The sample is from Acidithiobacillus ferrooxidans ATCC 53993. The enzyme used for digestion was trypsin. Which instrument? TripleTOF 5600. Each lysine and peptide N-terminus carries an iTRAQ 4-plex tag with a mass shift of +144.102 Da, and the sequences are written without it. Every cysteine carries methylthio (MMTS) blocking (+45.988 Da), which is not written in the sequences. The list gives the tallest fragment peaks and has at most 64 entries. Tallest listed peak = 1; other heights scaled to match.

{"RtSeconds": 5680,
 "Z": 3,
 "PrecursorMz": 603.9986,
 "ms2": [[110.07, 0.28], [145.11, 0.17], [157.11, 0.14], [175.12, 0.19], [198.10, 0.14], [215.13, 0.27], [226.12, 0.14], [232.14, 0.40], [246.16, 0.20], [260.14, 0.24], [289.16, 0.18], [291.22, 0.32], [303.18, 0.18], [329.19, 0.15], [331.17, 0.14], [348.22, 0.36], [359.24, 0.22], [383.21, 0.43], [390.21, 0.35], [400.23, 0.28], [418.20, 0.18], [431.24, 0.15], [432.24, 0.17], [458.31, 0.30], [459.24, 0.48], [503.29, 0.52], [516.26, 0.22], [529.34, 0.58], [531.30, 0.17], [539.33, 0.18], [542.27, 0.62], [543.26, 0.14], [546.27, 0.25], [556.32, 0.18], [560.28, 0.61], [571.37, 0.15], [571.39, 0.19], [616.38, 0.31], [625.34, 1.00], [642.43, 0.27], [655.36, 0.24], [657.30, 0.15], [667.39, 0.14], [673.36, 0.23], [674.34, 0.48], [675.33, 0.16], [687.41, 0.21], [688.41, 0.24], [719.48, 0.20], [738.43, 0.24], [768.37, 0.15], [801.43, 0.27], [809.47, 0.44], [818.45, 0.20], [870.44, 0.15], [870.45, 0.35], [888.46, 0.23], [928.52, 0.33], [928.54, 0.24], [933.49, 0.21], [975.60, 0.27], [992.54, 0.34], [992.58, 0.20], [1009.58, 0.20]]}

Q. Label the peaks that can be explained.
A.
175.12	y1 +R
246.16	y2 +A
400.23	y4 +PG
625.34	y6 +PQ
738.43	y7 +L
809.47	y8 +A
1009.58	y10 +SL
260.14	b1 +D
331.17	b2 +A
459.24	b3 +Q
560.28	b4 +T
673.36	b5 +L
801.43	b6 +Q
888.46	b7 +S
383.21	y4-NH3
992.54	y10-NH3
667.39	y13-H2O 2+
542.27	b4-H2O
543.26	b4-NH3
655.36	b5-H2O
870.44	b7-H2O
232.14	a1
303.18	a2
431.24	a3
226.12	PQ internal
145.11	tag ion

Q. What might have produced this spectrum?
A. DAQTLQSLALPQPGAR - confident

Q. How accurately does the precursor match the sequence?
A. The calculated m/z equals 604.0028; accordingly, the error equals -7.0 ppm.